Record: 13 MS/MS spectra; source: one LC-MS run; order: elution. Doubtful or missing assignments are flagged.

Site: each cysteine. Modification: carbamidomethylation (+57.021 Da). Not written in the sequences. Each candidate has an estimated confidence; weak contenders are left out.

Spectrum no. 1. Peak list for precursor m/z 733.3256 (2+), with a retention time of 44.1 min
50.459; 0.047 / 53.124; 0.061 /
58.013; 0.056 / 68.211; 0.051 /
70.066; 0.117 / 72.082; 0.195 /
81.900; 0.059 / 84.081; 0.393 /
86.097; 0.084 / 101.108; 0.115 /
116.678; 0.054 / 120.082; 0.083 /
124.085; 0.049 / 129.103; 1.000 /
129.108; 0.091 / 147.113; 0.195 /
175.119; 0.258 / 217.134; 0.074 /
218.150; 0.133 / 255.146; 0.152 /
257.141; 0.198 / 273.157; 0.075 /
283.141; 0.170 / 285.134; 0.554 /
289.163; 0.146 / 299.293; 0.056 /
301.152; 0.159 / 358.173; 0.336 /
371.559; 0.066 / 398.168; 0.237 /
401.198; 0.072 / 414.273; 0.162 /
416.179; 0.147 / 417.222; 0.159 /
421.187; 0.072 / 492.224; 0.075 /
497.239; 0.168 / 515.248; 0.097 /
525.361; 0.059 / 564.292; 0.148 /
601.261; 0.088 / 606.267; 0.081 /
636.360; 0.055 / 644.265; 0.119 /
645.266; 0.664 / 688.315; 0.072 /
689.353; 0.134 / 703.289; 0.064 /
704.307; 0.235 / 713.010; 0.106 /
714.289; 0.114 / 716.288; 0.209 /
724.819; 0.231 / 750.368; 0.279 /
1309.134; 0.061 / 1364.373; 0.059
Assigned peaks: y1+ (175.119), y2+ (289.163), y3+ (417.222), y4+ (564.292), y5+ (750.368), b4+ (358.173), b6+ (601.261), b7+ (716.288), a1+ (101.108), precursor-NH3++ (724.819), immonium K-NH3 (84.081), immonium F (120.082)
Rank 1: KGGDNEDWFQNR [high, 99%]
Intensity explained: 27%
Bond coverage: 7 of 11
Species: Cryptococcus neoformans

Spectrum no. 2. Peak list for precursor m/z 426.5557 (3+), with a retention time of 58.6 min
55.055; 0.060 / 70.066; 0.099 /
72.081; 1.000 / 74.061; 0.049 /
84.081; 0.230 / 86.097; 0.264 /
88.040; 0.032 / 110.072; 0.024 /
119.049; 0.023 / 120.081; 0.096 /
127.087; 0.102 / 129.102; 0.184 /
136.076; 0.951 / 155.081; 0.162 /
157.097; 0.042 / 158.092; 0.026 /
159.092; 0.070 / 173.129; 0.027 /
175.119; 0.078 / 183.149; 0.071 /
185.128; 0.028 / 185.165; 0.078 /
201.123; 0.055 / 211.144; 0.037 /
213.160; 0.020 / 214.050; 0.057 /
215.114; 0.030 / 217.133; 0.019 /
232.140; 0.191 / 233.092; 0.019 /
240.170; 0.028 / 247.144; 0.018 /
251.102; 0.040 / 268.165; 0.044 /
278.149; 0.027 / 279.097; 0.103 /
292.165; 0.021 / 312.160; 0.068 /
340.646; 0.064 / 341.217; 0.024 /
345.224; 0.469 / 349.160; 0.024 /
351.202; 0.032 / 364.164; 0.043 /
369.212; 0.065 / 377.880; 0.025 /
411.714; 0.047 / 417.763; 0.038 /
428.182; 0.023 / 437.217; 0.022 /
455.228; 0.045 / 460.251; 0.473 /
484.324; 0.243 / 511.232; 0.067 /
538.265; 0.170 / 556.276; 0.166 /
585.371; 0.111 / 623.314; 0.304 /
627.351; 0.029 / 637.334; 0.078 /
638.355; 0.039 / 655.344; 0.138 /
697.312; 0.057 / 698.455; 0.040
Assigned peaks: y1+ (175.119), y2+ (232.140), y3+ (345.224), y4+ (460.251), y5+ (623.314), y5++ (312.160), b2+ (292.165), b3+ (455.228), b4+ (556.276), b5+ (655.344), y1-NH3+ (158.092), y2-NH3+ (215.114), b3-H2O+ (437.217), b4-H2O+ (538.265), b5-H2O+ (637.334), a5+ (627.351), internal TV-CO (173.129), internal TV (201.123), internal YD-CO (251.102), internal YD (279.097), internal YYT (428.182), immonium V (72.081), immonium T (74.061), immonium K-NH3 (84.081), immonium L/I (86.097), immonium D (88.040), immonium Y (136.076)
Rank 1: KYYTVYDLGR [high, 99%]
Intensity explained: 70%
Bond coverage: 8 of 9
Species: Cryptococcus neoformans

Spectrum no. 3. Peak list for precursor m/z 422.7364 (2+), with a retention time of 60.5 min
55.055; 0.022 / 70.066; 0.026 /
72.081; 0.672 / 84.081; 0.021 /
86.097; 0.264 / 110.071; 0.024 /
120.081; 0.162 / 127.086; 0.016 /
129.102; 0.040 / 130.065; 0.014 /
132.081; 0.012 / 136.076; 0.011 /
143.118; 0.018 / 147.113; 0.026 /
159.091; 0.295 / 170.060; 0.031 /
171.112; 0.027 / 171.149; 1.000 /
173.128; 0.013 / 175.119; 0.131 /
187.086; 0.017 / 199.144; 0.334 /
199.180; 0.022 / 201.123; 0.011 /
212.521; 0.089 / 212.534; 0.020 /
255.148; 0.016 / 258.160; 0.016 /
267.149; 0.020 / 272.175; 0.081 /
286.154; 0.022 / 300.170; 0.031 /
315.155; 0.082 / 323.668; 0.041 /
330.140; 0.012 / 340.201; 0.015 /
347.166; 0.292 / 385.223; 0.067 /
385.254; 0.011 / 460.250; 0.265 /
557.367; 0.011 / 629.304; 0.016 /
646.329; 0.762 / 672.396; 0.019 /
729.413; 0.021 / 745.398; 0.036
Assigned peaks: y1+ (175.119), y3+ (347.166), y4+ (460.250), y5+ (646.329), y5++ (323.668), y6+ (745.398), b2+ (199.144), b3+ (385.223), y3-NH3+ (330.140), y5-NH3+ (629.304), y5-NH3++ (315.155), a2+ (171.149), internal LG-CO (143.118), internal LG (171.112), internal VW-CO (258.160), internal WL-CO (272.175), internal VW (286.154), internal WL (300.170), immonium V (72.081), immonium L/I (86.097), immonium W (159.091)
Rank 1: VVWLGDR [high, 99%]
Intensity explained: 87%
Bond coverage: 5 of 6
Species: Cryptococcus neoformans

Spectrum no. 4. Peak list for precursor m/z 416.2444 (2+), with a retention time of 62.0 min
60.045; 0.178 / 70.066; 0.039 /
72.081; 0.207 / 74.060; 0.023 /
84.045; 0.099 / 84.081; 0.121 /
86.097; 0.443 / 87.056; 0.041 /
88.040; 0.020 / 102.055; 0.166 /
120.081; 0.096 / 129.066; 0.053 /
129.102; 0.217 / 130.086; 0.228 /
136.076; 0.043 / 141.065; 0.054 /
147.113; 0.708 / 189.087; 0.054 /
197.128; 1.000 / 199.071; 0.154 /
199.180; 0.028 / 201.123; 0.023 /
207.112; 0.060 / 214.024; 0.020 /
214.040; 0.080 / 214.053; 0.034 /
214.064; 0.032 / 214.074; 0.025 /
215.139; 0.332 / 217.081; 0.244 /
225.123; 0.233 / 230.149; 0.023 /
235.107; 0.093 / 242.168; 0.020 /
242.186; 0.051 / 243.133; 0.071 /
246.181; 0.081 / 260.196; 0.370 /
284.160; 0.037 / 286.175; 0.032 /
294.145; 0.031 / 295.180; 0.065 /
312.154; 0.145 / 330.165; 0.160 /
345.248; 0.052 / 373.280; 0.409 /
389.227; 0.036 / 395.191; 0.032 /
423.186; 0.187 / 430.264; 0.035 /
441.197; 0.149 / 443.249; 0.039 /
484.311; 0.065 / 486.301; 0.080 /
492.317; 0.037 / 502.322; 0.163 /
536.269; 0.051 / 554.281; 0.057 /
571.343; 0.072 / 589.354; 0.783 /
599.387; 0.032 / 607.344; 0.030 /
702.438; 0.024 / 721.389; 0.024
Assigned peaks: y1+ (147.113), y2+ (260.196), y3+ (373.280), y4+ (502.322), y5+ (589.354), y5++ (295.180), y6+ (702.438), b2+ (243.133), b3+ (330.165), y1-H2O+ (129.102), y1-NH3+ (130.086), y2-H2O+ (242.186), y4-H2O+ (484.311), y5-H2O+ (571.343), y5-H2O++ (286.175), b2-H2O+ (225.123), b3-H2O+ (312.154), b4-H2O+ (441.197), b5-H2O+ (554.281), a1+ (102.055), a2+ (215.139), internal SE-CO (189.087), internal SE-H2O (199.071), internal LS (201.123), internal SE (217.081), internal LSEL (443.249), immonium S (60.045), immonium E-H2O (84.045), immonium K-NH3 (84.081), immonium L/I (86.097)
Rank 1: ELSELLK [high, 99%]
Intensity explained: 68%
Bond coverage: 6 of 6
Species: Cryptococcus neoformans
Probable co-eluting peptide: TKLSVNDFVVK, charge 3, m/z 417.24; its peaks: b2+ (230.149), y2+ (246.181), y3+ (345.248), b4+ (430.264), y4+ (492.317), y5+ (607.344), y6+ (721.389)

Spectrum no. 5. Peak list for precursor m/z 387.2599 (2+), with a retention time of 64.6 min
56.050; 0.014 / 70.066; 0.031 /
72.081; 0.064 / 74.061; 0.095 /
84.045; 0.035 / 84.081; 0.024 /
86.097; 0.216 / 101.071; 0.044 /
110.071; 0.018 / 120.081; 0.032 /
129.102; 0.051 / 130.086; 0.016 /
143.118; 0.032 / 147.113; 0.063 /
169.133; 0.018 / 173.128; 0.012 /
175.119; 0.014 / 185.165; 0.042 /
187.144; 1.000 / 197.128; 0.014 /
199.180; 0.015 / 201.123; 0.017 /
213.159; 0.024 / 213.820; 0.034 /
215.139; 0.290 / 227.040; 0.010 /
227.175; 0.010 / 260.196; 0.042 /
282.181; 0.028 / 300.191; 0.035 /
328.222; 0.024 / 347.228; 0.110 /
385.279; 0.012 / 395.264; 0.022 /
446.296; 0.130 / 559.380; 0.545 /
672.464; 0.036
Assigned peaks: y1+ (147.113), y2+ (260.196), y3+ (347.228), y4+ (446.296), y5+ (559.380), y6+ (672.464), b2+ (215.139), b3+ (328.222), y1-H2O+ (129.102), y1-NH3+ (130.086), b2-H2O+ (197.128), a1+ (74.061), a2+ (187.144), internal SL-CO (173.128), internal LV-CO (185.165), internal LL-CO (199.180), internal SL (201.123), internal LV (213.159), internal LL (227.175), internal LVS-H2O (282.181), internal LVS (300.191), immonium V (72.081), immonium K-NH3 (84.081), immonium L/I (86.097)
Rank 1: TLLVSLK [high, 99%]
Intensity explained: 90%
Bond coverage: 6 of 6
Species: Cryptococcus neoformans

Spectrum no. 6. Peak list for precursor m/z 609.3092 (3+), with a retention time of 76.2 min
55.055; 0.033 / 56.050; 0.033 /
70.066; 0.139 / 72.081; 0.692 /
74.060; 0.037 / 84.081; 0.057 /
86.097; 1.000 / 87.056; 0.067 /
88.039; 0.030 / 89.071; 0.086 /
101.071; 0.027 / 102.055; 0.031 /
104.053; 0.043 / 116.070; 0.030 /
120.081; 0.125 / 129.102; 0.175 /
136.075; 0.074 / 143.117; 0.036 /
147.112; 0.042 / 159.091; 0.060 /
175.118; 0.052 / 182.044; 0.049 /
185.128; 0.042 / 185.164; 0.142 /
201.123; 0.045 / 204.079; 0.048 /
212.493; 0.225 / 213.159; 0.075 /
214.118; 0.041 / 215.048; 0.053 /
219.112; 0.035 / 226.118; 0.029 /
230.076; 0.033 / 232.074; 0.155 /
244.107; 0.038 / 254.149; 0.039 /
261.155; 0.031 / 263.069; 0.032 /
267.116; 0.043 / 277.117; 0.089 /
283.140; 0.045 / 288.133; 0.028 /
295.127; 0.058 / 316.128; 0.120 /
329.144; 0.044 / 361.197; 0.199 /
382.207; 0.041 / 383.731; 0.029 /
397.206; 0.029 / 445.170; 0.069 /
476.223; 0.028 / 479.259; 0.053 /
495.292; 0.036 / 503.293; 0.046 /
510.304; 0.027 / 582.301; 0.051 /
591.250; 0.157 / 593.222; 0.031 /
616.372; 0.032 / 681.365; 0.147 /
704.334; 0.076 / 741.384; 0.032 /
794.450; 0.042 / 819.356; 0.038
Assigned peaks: y1+ (175.118), y2+ (361.197), y3+ (476.223), y4+ (591.250), y5+ (704.334), y6+ (819.356), b7+ (582.301), b8+ (681.365), b9+ (794.450), b3-NH3+ (283.140), b5-NH3++ (219.112), internal VI-CO (185.164), internal VI (213.159), internal VN (214.118), internal ND (230.076), internal VND (329.144), internal PGGAV (382.207), internal PGGAVI (495.292), immonium P (70.066), immonium V (72.081), immonium K-NH3 (84.081), immonium L/I (86.097), immonium N (87.056), immonium D (88.039), immonium W (159.091)
Rank 1: GNKPGGAVIVNDIDDWR [high, 99%]
Intensity explained: 60%
Bond coverage: 9 of 16
Species: Cryptococcus neoformans

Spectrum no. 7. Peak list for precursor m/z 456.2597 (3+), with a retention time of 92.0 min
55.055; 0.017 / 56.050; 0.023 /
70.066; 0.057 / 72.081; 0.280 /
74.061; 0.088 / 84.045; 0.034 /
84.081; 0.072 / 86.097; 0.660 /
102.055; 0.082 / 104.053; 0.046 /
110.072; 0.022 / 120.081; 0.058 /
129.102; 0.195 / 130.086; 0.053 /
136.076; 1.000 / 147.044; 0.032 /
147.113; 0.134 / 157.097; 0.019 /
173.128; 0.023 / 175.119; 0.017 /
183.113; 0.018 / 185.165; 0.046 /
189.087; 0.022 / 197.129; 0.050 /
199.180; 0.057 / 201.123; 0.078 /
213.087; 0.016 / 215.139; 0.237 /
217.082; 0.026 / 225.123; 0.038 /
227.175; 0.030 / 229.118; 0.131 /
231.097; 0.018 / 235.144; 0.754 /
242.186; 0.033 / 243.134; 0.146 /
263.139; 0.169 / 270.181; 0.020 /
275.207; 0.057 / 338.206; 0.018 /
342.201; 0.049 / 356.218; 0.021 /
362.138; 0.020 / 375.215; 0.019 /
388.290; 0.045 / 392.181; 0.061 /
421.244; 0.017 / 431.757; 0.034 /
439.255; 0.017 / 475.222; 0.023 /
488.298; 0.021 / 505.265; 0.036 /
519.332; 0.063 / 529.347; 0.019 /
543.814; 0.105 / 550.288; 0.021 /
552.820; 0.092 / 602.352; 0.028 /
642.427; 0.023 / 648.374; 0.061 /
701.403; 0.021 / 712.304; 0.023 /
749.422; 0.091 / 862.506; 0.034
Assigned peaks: y1+ (147.113), y1++ (74.061), y2+ (275.207), y3+ (388.290), y4+ (519.332), y5+ (648.374), y6+ (749.422), y6++ (375.215), y7+ (862.506), y7++ (431.757), y8++ (488.298), y9++ (552.820), y10++ (602.352), b2+ (263.139), b3+ (392.181), b4+ (505.265), y1-H2O+ (129.102), y1-NH3+ (130.086), y9-H2O++ (543.814), a2+ (235.144), internal LT-H2O (197.129), internal LL-CO (199.180), internal VE-CO (201.123), internal TE-H2O (213.087), internal LT (215.139), internal EL-H2O (225.123), internal LL (227.175), internal VE (229.118), internal TE (231.097), internal LK (242.186), internal EL (243.134), internal ELL-H2O (338.206), internal VEL (342.201), internal ELL (356.218), internal TEM (362.138), internal LTEM (475.222), immonium V (72.081), immonium E-H2O (84.045), immonium K-NH3 (84.081), immonium L/I (86.097), immonium E (102.055), immonium M (104.053), immonium Y (136.076)
Rank 1: YVELLTEMLKK [high, 99%]
Intensity explained: 91%
Bond coverage: 10 of 10
Species: Cryptococcus neoformans

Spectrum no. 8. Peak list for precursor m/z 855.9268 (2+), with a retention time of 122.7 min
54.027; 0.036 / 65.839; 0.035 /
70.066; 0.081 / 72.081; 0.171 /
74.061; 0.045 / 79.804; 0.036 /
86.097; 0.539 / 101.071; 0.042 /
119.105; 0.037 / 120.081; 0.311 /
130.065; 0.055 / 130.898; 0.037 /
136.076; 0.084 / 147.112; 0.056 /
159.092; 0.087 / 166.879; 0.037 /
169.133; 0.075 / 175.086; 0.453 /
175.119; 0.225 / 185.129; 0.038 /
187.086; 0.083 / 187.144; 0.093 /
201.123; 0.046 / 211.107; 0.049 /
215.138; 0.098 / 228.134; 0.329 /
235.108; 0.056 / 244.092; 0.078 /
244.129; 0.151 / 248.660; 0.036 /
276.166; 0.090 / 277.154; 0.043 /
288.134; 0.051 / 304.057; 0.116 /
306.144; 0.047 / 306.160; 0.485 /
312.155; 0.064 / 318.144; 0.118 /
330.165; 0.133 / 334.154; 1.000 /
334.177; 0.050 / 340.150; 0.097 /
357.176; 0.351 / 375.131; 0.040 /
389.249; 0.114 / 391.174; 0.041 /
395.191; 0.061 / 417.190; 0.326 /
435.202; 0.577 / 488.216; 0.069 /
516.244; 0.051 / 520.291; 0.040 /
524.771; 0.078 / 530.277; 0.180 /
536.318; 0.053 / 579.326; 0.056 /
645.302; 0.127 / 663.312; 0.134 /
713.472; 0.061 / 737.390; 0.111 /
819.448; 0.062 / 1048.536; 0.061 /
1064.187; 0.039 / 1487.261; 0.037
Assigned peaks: y1+ (175.119), y5+ (579.326), y7+ (737.390), y10+ (1048.536), y10++ (524.771), b2+ (334.154), b3+ (435.202), b5+ (663.312), b3-H2O+ (417.190), b4-H2O+ (530.277), b5-H2O+ (645.302), a2+ (306.160), internal TI-CO (187.144), internal TI (215.138), internal WT (288.134), internal DPV (312.155), internal TID (330.165), internal WTID (516.244), immonium P (70.066), immonium V (72.081), immonium T (74.061), immonium L/I (86.097), immonium F (120.081), immonium W (159.092)
Rank 1: FWTIDPVDGTSGFIR [fairly high, 90%]
Intensity explained: 60%
Bond coverage: 6 of 14
Species: Cryptococcus neoformans

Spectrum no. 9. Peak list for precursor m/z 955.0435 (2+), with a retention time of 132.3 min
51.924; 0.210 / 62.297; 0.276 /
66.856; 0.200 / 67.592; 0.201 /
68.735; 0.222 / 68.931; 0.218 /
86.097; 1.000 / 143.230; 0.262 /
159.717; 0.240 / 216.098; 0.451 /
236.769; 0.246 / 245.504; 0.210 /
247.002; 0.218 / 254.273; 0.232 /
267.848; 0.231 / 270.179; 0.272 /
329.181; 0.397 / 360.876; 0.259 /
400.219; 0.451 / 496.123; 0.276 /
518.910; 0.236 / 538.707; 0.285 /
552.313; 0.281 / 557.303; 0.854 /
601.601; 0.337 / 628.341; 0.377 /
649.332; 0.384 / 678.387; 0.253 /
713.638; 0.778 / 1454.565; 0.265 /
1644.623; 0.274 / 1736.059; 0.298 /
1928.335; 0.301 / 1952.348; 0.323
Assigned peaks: y5+ (557.303), y6+ (628.341), b2+ (216.098), b3+ (329.181), b4+ (400.219), b6-H2O+ (552.313), immonium L/I (86.097)
Rank 1: NTLAGIAIISDIVASPTPR [fairly high, 90%]
Intensity explained: 34%
Bond coverage: 5 of 18
Species: Cryptococcus neoformans

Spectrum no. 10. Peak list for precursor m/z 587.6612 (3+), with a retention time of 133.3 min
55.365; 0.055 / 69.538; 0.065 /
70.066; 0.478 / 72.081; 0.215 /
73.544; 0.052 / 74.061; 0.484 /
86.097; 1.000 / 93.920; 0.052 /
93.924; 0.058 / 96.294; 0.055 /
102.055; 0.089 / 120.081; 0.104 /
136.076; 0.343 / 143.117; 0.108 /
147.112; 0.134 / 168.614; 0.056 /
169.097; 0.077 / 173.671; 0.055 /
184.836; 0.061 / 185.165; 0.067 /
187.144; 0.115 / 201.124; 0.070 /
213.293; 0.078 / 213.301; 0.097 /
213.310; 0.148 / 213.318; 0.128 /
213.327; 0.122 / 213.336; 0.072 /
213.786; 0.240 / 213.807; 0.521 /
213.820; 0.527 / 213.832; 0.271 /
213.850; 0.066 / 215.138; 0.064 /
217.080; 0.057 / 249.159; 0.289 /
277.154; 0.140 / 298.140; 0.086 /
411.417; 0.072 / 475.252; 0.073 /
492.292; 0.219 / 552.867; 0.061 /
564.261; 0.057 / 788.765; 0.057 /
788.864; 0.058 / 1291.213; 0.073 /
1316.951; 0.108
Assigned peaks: y1+ (147.112), y1++ (74.061), y3++ (187.144), y9++ (492.292), b2+ (277.154), b5+ (564.261), a2+ (249.159), internal PA (169.097), internal IT (215.138), internal TD (217.080), internal PAE (298.140), immonium P (70.066), immonium L/I (86.097), immonium E (102.055), immonium Y (136.076)
Rank 1: YITDALTPAEALEILK [fairly high, 90%]
Intensity explained: 49%
Bond coverage: 5 of 15
Species: Cryptococcus neoformans

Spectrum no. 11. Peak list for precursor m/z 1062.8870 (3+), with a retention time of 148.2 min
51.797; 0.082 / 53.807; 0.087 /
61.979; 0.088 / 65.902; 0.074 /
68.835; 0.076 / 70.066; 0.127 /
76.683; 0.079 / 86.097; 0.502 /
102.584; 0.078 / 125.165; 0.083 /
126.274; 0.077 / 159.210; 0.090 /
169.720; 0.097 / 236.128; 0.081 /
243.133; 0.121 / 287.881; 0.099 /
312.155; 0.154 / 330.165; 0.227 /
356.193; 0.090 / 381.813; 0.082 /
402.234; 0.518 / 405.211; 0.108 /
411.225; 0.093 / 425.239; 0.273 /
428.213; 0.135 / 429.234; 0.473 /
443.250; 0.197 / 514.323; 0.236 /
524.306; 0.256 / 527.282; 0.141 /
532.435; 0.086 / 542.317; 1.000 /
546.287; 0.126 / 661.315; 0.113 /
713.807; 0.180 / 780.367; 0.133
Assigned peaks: y4+ (402.234), y6+ (546.287), y7+ (661.315), b2+ (243.133), b3+ (330.165), b4+ (443.250), b5+ (542.317), y5-H2O++ (236.128), b3-H2O+ (312.155), b4-H2O+ (425.239), b5-H2O+ (524.306), a5+ (514.323), internal EANI (428.213), internal ESLV (429.234), immonium P (70.066), immonium L/I (86.097)
Rank 1: IESLVPGSLLYVEANIDTITSPAAADGSPGTK [low, 60%]

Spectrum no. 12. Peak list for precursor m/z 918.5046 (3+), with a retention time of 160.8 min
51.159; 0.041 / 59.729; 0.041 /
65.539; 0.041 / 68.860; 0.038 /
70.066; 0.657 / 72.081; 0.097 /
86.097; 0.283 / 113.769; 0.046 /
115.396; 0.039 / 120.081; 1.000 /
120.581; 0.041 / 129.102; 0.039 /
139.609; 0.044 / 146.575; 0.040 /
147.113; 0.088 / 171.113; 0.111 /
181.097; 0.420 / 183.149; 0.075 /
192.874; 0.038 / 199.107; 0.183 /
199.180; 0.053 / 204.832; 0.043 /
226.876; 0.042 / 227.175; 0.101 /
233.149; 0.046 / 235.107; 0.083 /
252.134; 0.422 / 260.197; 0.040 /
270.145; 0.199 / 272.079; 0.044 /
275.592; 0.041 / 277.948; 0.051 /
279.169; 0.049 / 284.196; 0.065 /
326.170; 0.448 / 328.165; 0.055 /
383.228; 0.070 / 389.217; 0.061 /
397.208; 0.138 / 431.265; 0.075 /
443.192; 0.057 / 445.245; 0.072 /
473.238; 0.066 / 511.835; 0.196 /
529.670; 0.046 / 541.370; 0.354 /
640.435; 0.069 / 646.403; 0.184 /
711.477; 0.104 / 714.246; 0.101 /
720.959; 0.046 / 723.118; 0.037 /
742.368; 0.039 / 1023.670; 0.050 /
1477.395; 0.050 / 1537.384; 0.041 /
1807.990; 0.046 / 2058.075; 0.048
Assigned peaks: y1+ (147.113), y2+ (260.197), y5+ (541.370), y6+ (640.435), y7+ (711.477), y10++ (511.835), y13++ (646.403), b2+ (227.175), b3+ (284.196), b4+ (431.265), y1-H2O+ (129.102), a2+ (199.180), internal LG (171.113), internal PT-H2O (181.097), internal PT (199.107), internal PTA-H2O (252.134), internal PTA (270.145), internal PID (326.170), internal APTL (383.228), internal LGFA (389.217), internal APID (397.208), internal PIDF (473.238), immonium P (70.066), immonium V (72.081), immonium L/I (86.097), immonium F (120.081)
Rank 1: ILGFADAACAPIDFPTAPTLAVPLALK [fairly high, 90%]
Intensity explained: 78%
Bond coverage: 10 of 26
Species: Cryptococcus neoformans

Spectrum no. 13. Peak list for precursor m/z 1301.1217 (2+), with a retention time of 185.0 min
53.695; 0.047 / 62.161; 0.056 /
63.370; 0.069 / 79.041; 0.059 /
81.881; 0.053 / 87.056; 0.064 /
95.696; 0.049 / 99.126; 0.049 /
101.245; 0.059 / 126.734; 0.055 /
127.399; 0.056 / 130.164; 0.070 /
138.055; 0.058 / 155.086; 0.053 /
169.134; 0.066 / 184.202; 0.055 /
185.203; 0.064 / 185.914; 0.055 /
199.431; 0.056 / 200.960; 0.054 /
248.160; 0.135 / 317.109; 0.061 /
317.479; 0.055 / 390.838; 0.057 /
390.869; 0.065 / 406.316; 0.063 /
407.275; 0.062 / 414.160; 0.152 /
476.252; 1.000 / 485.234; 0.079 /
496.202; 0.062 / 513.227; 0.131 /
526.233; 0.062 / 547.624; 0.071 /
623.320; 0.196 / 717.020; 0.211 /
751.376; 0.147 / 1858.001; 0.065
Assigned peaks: y2+ (248.160), y4+ (476.252), y5+ (623.320), y6+ (751.376), b3+ (317.109), b4+ (414.160), b5+ (513.227), b5-NH3+ (496.202), a5+ (485.234), immonium N (87.056)
Rank 1: DSNPVCFLENELLYGVQFPMTK [fairly high, 90%]
Intensity explained: 53%
Bond coverage: 7 of 21
Species: Cryptococcus neoformans

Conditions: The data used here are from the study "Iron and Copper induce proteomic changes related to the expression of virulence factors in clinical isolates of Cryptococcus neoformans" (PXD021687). Organism of origin: Cryptococcus neoformans VNI. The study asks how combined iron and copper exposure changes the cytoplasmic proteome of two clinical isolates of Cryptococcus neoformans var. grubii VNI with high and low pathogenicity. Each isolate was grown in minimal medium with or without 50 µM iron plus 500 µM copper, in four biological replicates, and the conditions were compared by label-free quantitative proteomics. The sample: strain: clinical isolate 2807 (VNI); material: cytoplasmic protein extract of yeast cells; medium: minimal medium. Digestion of the proteins employed trypsin. Which instrument? Q Exactive HF.